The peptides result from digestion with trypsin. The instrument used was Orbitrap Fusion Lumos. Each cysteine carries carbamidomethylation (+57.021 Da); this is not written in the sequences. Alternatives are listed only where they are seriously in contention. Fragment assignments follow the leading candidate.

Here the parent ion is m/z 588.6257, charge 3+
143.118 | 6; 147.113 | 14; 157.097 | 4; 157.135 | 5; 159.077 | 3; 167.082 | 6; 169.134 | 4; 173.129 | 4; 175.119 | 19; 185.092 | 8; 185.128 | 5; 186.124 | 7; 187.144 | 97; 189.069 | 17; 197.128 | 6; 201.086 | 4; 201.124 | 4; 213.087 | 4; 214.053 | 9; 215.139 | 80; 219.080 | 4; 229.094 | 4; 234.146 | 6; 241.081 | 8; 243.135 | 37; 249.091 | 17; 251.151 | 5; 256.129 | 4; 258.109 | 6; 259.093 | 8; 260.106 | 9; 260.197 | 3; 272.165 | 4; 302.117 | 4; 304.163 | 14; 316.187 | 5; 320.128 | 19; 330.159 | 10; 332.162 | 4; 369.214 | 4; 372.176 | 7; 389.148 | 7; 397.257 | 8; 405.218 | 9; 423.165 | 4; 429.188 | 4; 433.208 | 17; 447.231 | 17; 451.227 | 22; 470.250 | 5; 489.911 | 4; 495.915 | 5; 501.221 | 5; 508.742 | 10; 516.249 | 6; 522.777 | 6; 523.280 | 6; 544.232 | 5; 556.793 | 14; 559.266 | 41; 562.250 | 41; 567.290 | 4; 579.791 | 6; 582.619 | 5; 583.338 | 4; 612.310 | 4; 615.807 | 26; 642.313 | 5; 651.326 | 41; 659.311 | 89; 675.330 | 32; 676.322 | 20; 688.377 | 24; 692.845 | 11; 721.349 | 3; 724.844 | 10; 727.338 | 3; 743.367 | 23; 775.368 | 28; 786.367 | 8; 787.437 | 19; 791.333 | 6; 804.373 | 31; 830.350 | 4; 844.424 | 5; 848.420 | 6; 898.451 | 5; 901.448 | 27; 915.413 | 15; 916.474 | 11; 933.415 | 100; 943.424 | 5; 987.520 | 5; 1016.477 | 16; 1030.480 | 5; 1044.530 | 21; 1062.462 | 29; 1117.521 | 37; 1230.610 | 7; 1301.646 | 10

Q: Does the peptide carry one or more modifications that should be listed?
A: Reportable modification: yes; oxidation on M4.

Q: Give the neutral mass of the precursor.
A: Result 1762.855 Da; calc: (m/z − 1.00728) × 3.

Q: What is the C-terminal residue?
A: R, that is, arginine.

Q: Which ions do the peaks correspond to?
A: 175.12 = y1 +R | 447.23 = y4 +NTG | 659.31 = y6 +PD | 330.16 = y6^2 | 844.42 = y8 +GK | 901.45 = y9 +G | 451.23 = y9^2 | 1016.48 = y10 +D | 508.74 = y10^2 | 1117.52 = y11 +T | 559.27 = y11^2 | 1230.61 = y12 +I | 615.81 = y12^2 | 1301.65 = y13 +A | 651.33 = y13^2 | 724.84 = y14^2 +M[+15.9949] | 775.37 = y15^2 +T | 215.14 = b2 +TL | 316.19 = b3 +T | 692.85 = y14-64^2 | 743.37 = y15-64^2 | 197.13 = b2-18 | 516.25 = b5-18 | 786.37 = b16-18^2 | 187.14 = a2 | 567.29 = precursor-64^3 | 582.62 = precursor-18^3 | 157.14 = int(AI-28) | 159.08 = int(TG) | 185.09 = int(PD-28) | 185.13 = int(AI) | 186.12 = int(GK) | 213.09 = int(PD) | 219.08 = int(M[+15.9949]A) | 249.09 = int(TM[+15.9949]) | 302.12 = int(TM[+15.9949]A-18) | 320.13 = int(TM[+15.9949]A) | 332.16 = int(M[+15.9949]AI)

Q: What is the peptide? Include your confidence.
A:
* TLTM[+15.9949]AITDGGKPDNTGR 99%

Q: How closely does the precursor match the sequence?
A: The m/z calculates to 588.6246, so the error is +1.9 ppm.

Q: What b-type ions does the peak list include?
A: b2 and b3.

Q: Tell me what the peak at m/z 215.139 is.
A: Ion: b2. m/z: 215.139. Corresponds to the first 2 residues (TL), charge 1+.

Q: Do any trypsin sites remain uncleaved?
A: Missed cleavages: none.